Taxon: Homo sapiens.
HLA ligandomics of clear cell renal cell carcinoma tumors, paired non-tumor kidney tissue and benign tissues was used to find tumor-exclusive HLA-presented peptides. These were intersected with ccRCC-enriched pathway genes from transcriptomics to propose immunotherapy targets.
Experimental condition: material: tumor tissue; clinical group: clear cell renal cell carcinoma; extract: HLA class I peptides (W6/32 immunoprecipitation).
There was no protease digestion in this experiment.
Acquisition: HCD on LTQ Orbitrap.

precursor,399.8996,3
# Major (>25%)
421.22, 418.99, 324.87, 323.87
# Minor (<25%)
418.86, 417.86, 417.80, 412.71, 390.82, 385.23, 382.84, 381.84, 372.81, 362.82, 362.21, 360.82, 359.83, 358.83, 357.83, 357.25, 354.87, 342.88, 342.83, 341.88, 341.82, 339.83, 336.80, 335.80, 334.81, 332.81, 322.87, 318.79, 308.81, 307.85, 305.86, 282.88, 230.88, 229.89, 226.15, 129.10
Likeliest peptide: RRHLYDPKL
Confidence: about even
Close rivals: -
Precursor neutral mass: 1196.677 Da
Annotation: 357.25 = y3, 421.22 = b6^2, 412.71 = b6-NH3^2